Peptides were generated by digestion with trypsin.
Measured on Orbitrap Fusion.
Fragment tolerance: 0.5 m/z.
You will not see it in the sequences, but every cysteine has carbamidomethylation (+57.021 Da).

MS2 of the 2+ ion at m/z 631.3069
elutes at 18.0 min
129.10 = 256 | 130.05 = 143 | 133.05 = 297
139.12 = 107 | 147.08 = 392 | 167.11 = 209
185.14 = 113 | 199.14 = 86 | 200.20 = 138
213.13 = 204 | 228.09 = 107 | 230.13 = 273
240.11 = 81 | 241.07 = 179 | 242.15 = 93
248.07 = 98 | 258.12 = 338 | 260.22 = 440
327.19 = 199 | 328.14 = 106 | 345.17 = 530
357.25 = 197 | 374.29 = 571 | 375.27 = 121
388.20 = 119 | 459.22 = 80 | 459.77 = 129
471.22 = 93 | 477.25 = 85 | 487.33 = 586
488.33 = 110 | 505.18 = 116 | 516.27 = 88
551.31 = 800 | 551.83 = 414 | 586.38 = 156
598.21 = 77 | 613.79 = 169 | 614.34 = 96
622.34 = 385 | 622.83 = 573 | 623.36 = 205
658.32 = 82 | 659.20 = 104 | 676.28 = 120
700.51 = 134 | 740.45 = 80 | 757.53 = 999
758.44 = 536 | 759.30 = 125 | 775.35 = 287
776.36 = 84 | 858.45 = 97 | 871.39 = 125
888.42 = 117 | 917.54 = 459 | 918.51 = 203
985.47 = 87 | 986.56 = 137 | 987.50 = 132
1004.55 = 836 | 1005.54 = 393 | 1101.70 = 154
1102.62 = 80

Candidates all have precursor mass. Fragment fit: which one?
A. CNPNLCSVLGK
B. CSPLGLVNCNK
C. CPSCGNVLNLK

Select C (CPSCGNVLNLK).

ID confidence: 0.99
Marked peaks: 147.08: y1 +K, 260.22: y2 +L, 374.29: y3 +N, 487.33: y4 +L, 586.38: y5 +V, 700.51: y6 +N, 757.53: y7 +G, 917.54: y8 +C, 1004.55: y9 +S, 1101.70: y10 +P, 551.31: y10++, 258.12: b2 +CP, 345.17: b3 +S, 505.18: b4 +C, 676.28: b6 +GN, 775.35: b7 +V, 888.42: b8 +L, 129.10: y1-H2O, 357.25: y3-NH3, 740.45: y7-NH3, 986.56: y9-H2O, 240.11: b2-H2O, 327.19: b3-H2O, 658.32: b6-H2O, 659.20: b6-NH3, 871.39: b8-NH3, 985.47: b9-NH3, 133.05: a1, 230.13: a2, 477.25: a4, 622.34: prec-H2O++, 375.27: y3 iso1, 488.33: y4 iso1, 758.44: y7 iso1, 776.36: b7 iso1, 918.51: y8 iso1, 1005.54: y9 iso1, 1102.62: y10 iso1